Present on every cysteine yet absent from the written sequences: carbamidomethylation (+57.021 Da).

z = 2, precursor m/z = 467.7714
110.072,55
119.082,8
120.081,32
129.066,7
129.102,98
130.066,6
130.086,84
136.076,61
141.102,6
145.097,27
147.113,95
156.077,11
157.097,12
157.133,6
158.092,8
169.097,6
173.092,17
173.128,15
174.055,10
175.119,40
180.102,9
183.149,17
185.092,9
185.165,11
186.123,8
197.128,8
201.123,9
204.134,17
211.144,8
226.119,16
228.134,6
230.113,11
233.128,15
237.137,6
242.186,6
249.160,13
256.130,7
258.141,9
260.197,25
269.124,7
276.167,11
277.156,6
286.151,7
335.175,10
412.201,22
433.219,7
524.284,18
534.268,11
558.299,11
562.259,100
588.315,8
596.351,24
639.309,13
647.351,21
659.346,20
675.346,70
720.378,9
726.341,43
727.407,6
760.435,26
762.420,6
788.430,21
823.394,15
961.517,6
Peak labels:
147.113 → y1+
260.197 → y2+
433.219 → b3+
562.259 → b4+
675.346 → b5+
788.430 → b6+
129.102 → y1-H2O+
130.086 → y1-NH3+
242.186 → y2-H2O+
534.268 → a4+
647.351 → a5+
760.435 → a6+
120.081 → immonium F
Peptide: RFEELLK
Match confidence: very weak
Could also be: ERFEILK - very weak
More than one peptide fits the precursor and some of the fragments.

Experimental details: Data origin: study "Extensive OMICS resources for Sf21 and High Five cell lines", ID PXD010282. Species listed for the study: Spodoptera frugiperda and Trichoplusia ni. Recorded for this sample: strain: Sf21; material: cells; extract: tryptic peptides, high pH reversed-phase prefractionated; method: MaxQuant Andromeda peak list, HCD FTMS. Digestion protease: trypsin. The peak lists were processed by MaxQuant, which moves fragments of known charge to their 1+ m/z.